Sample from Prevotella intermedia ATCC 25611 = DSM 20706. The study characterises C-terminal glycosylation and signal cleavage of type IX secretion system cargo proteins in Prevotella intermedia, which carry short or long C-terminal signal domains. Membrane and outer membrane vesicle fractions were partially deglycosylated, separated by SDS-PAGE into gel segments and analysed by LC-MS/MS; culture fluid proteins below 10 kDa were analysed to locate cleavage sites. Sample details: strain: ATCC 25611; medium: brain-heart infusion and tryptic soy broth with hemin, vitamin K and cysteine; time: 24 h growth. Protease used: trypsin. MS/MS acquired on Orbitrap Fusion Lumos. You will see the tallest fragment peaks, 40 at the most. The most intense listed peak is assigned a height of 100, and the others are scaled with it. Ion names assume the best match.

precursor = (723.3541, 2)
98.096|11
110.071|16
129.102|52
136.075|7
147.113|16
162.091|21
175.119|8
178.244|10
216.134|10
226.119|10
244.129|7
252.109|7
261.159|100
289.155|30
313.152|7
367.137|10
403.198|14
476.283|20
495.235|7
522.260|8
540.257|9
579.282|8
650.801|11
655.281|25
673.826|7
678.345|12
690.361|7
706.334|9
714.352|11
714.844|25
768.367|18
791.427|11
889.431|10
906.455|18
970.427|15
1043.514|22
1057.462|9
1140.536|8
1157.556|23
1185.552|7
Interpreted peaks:
147.11,y1
261.16,y2
476.28,y4
678.35,y6
791.43,y7
906.46,y8
1043.51,y9
522.26,y9++
1157.56,y10
579.28,y10++
289.16,b2
403.20,b3
540.26,b4
655.28,b5
768.37,b6
970.43,b8
1057.46,b9
1185.55,b10
129.10,y1-H2O
244.13,y2-NH3
889.43,y8-NH3
1140.54,y10-NH3
98.10,a1
714.35,precursor-H2O++
714.84,precursor-NH3++
216.13,int(SK)
252.11,int(NH)
367.14,int(NHD)
110.07,immonium H
136.08,immonium Y
Suggested sequence: [Delta:H(2)C(2)]-VYNHDLSDSKNK [70%]
Precursor neutral mass: 1444.694 Da